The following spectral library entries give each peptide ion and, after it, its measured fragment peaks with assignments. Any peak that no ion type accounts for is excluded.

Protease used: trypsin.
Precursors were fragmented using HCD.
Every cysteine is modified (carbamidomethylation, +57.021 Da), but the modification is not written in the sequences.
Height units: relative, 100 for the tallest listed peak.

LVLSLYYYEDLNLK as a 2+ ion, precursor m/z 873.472
147.112 6 y1
173.129 5 internal-LS-CO
185.165 95 a2
201.123 24 internal-LS
213.160 100 b2
228.134 7 internal-LN
229.119 6 internal-DL
260.197 13 y2
277.155 6 internal-LY
282.182 14 internal-VLS-H2O
296.196 36 internal-LSL-H2O
299.139 6 internal-YY-CO
300.193 6 internal-VLS
314.208 7 internal-LSL
326.246 13 b3
327.134 14 internal-YY
343.161 7 internal-DLN
357.213 6 y3-NH3
364.188 11 internal-SLY
374.240 20 y3
395.266 35 b4-H2O
408.141 6 internal-YED
413.277 16 b4
487.323 18 y4
571.205 6 internal-YYED
602.351 24 y5
731.395 20 y6
894.462 39 y7
1057.519 54 y8
1220.590 55 y9
1333.678 12 y10
1420.693 33 y11
1533.784 14 y12
Confidence in the match: very high, 99%

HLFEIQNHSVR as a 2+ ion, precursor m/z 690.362
175.118 6 y1
223.155 60 a2
233.165 2 internal-LF-CO
251.150 61 b2
261.159 3 internal-LF
361.220 4 y3
380.207 21 b3-H2O
398.218 3 b3
498.276 3 y4
527.264 8 b4
595.303 2 y5-NH3
612.329 8 y5
613.319 3 y10-NH3++
622.336 2 b5-H2O
640.342 3 b5
681.355 8 parent-H2O++
740.376 15 y6
853.463 15 y7
982.504 23 y8
1112.547 9 y9-NH3
1129.575 100 y9
1242.647 23 y10
Confidence in the match: very high, 99%

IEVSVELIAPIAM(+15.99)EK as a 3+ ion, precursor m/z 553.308
147.113 3 y1
159.113 5 internal-VS-CO
169.097 6 internal-AP
183.149 21 internal-PI-CO
187.108 10 internal-VS
199.181 4 internal-LI-CO
201.123 3 internal-EV-CO
211.144 9 internal-PI
215.139 16 a2
227.176 3 internal-LI
229.118 6 internal-EV
243.134 35 b2
258.145 3 y2-H2O
276.156 6 y2
282.181 13 internal-IAP
298.140 9 internal-EVS-H2O
316.151 15 internal-EVS
320.688 7 y6-CH4SO++
342.202 15 b3
348.122 3 internal-AM(+15.99)E
352.686 60 y6++
356.218 6 internal-ELI
359.193 10 y3-CH4SO
388.203 3 y7++
411.225 22 b4-H2O
415.219 7 internal-EVSV
423.191 13 y3
429.233 23 b4
430.230 28 y4-CH4SO
455.285 5 internal-VELI
494.225 39 y4
510.293 8 b5-H2O
528.303 9 b5
543.316 13 y5-CH4SO
607.311 23 y5
639.333 15 b6-H2O
640.366 70 y6-CH4SO
657.345 35 b6
686.350 5 y6-H2O
704.364 100 y6
711.403 28 y7-CH4SO
742.436 6 a7
752.420 12 b7-H2O
770.430 19 b7
775.402 36 y7
888.487 8 y8
Confidence in the match: very high, 99%

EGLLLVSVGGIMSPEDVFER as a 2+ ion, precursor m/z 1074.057
171.114 4 internal-GL
175.119 7 y1
187.071 6 b2
187.108 9 internal-VS
284.195 10 internal-GLL
300.156 29 b3
395.231 10 b4-H2O
397.280 7 internal-GLLL
413.240 25 b4
526.327 13 b5
550.302 30 y4
607.378 9 b6-H2O
625.386 8 b6
694.421 8 b7-H2O
891.424 28 y7
978.461 27 y8
1109.489 46 y9
1222.569 11 y10
1279.605 23 y11
1336.624 100 y12
1435.685 14 y13
1522.723 65 y14
1523.729 70 y14 13C
1621.783 34 y15
1734.851 11 y16
Confidence in the match: very high, 99%

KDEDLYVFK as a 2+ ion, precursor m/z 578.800
147.112 78 y1
201.123 26 internal-DL-CO
226.118 11 b2-H2O
227.103 12 b2-NH3
229.118 14 internal-DL
244.129 13 b2
245.077 11 internal-DE
277.155 13 y2-NH3
294.181 100 y2
358.159 11 internal-EDL
360.103 33 internal-DED
392.179 14 internal-DLY
393.249 27 y3
473.188 25 internal-DEDL
488.200 9 b4
521.228 13 internal-EDLY
556.321 14 y4
570.287 27 parent-NH3++
584.254 7 b5-NH3
601.283 25 b5
669.399 12 y5
736.348 8 a6
746.326 8 b6-H2O
747.324 12 b6-NH3
764.349 39 b6
784.419 10 y6
863.421 38 b7
913.459 35 y7
1028.486 74 y8
Confidence in the match: very high, 99%

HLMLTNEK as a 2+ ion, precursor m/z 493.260
147.113 68 y1
223.155 80 a2
251.149 100 b2
258.144 12 y2-H2O
276.154 7 y2
345.138 5 internal-TNE
373.169 20 y3-NH3
382.190 6 b3
390.197 22 y3
491.245 26 y4
495.275 8 b4
578.311 10 b5-H2O
604.331 22 y5
692.361 10 b6-H2O
710.370 21 b6
735.368 77 y6
848.445 32 y7
Confidence in the match: very high, 99%